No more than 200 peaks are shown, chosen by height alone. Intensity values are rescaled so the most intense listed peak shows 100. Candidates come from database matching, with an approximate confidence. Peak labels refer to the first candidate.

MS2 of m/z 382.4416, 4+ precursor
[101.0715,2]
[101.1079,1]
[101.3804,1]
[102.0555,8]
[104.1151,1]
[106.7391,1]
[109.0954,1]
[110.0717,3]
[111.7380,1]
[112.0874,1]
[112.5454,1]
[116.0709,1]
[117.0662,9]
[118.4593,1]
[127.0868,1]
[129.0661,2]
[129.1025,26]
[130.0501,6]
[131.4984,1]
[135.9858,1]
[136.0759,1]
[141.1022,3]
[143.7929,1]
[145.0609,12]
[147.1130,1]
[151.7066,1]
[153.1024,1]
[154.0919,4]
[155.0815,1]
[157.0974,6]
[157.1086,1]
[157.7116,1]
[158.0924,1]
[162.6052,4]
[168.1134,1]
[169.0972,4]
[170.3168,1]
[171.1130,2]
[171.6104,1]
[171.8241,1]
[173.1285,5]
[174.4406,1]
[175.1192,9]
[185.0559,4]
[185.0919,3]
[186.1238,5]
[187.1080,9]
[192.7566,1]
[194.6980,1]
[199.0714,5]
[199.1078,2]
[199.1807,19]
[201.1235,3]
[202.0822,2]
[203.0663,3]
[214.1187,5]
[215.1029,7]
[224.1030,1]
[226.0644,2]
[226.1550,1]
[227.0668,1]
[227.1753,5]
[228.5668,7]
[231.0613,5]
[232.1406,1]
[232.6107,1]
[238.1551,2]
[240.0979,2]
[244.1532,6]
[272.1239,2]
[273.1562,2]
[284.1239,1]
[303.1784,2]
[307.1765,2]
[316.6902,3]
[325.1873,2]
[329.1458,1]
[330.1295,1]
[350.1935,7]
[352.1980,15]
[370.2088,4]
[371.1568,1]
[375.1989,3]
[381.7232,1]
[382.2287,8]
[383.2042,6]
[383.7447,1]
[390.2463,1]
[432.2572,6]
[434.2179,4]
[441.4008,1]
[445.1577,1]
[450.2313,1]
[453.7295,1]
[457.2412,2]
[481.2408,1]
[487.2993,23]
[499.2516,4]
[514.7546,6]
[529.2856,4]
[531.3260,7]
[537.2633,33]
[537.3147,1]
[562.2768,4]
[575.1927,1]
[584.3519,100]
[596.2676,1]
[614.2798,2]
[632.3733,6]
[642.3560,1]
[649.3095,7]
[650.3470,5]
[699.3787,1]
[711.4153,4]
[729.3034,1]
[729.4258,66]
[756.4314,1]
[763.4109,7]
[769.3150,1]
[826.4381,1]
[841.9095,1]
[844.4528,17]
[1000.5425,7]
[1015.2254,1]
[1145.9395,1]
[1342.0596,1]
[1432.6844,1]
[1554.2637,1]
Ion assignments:
| m/z | ion |
|---|---|
| 175.12 | y1+ |
| 390.25 | y3+ |
| 487.30 | y4+ |
| 244.15 | y4++ |
| 584.35 | y5+ |
| 699.38 | y6+ |
| 350.19 | y6++ |
| 457.24 | y8++ |
| 514.75 | y9++ |
| 186.12 | b2+ |
| 370.21 | b4+ |
| 499.25 | b5+ |
| 614.28 | b6+ |
| 729.30 | b7+ |
| 157.11 | y1-H2O+ |
| 158.09 | y1-NH3+ |
| 168.11 | b2-H2O+ |
| 169.10 | b2-NH3+ |
| 352.20 | b4-H2O+ |
| 481.24 | b5-H2O+ |
| 596.27 | b6-H2O+ |
| 101.11 | a1+ |
| 330.13 | internal DDV |
| 371.16 | internal GPSE |
| 445.16 | internal DDVD |
| 102.06 | imm(E) |
| 112.09 | imm(R-NH3) |
Likeliest peptide: KGPSEDDVDPPKSR (almost certain, 99%)
PTMs: none; Formula: C63H103N19O25; Theoretical neutral mass: 1525.7372 Da; Precursor error: +0.0 ppm; Matched intensity: 33%; Bonds covered: 10 of 13; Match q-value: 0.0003; Source protein: Nucleolar RNA helicase 2 (Ddx21, Q9JIK5); Neutral mass: 1525.737 Da; Residues whose order the peaks leave open: K1-G2, P3-S4, K12-S13

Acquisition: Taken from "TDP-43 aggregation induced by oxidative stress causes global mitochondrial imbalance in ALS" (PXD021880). Sampled organism(s): Mus musculus. Proteins were cut into peptides with trypsin. The measurements were made on Q Exactive HF. Multiply charged fragments may be listed at their singly charged m/z, since the data were charge-deconvoluted.